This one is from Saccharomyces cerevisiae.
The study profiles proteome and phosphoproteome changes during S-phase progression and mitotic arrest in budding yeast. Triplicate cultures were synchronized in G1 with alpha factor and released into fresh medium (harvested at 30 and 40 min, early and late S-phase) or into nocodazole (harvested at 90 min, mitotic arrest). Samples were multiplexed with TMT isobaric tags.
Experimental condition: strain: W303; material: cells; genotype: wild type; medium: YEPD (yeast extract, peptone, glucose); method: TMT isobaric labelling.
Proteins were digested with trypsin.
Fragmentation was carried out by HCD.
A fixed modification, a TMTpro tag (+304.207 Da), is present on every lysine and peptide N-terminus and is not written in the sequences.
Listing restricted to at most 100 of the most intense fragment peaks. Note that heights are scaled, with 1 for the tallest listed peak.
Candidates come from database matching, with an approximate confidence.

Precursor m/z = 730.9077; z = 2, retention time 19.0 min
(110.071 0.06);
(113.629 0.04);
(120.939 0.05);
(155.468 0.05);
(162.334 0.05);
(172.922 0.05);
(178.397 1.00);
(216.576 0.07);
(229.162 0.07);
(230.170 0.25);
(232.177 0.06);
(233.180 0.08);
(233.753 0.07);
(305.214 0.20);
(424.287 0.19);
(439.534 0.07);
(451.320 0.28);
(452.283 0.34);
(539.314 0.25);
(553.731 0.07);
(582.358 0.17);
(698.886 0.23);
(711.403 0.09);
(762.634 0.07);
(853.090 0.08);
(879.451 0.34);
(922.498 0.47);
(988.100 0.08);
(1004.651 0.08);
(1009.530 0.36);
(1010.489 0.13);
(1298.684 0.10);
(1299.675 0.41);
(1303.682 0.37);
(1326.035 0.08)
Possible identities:
1) FSPNEMK, 98%
Mods: only the fixed ones | Formula: C53[13C]14H107N11[15N]4O18S | Calculated mass: 1459.7990 Da | Error: +1.2 ppm | Backbone bonds with an ion: 5 of 6 | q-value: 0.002 | From protein: mRNA stability protein IGO1 (IGO1, P53897) | Residues: 31-37 | Species: Saccharomyces cerevisiae
Fragment matches: 305.21 is tag ion, 424.29 is a1, 451.32 is y1, 452.28 is b1, 539.31 is b2, 582.36 is y2, 711.40 is y3, 879.45 is b5, 922.50 is y5, 1009.53 is y6, 1010.49 is b6